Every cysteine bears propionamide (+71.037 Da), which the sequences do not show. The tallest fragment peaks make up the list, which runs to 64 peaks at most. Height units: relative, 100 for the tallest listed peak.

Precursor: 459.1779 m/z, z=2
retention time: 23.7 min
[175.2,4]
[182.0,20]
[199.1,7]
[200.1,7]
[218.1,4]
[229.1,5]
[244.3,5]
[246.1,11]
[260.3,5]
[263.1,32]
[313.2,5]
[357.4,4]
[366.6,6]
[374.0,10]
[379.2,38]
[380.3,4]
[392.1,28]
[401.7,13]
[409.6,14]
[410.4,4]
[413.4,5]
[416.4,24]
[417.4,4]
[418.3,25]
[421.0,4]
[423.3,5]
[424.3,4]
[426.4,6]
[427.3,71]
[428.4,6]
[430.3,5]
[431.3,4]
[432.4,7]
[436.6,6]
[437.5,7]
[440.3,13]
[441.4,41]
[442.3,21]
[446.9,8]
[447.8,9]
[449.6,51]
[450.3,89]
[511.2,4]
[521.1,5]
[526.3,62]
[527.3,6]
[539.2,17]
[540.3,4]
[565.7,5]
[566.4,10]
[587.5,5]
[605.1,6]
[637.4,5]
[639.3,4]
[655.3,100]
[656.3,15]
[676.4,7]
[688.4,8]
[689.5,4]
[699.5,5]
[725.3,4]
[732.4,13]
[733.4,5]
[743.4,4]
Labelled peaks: y1 175.2, y3 379.2, y4 526.3, y5 655.3, y6++ 401.7, b2 263.1, b3 392.1, b4 539.2, b6 743.4, y5-H2O 637.4, b4-H2O 521.1, b6-H2O 725.3, a4 511.2, precursor-H2O++ 450.3, y3 isotope 380.3, y4 isotope 527.3, b4 isotope 540.3, y5 isotope 656.3
Shortlist:
  DM(ox)EFGM(ox)R	firm
Mods: oxidation on M2 and oxidation on M6
Calculated mass: 916.3419 Da
Cleavages seen: 5 of 6
Protein match: Bifunctional purine biosynthesis protein PurH (purH, Q18CW0)
Position in protein: 399-405
Precursor neutral mass: 916.341 Da

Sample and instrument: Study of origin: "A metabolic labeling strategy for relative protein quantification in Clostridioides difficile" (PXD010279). Species sampled: Clostridioides difficile 630. Recorded for this sample: strain: 630Δerm; material: cells; extract: cytosolic protein fraction; medium: brain heart infusion (BHI) complex medium; time: late exponential phase; internal standard: 15N-labelled cells grown on 15N-CDCM. Enzyme used for proteolysis: trypsin. The instrument was LTQ Orbitrap Velos, and the fragmentation method was CID. Expect fragment mass errors of up to 0.5 m/z.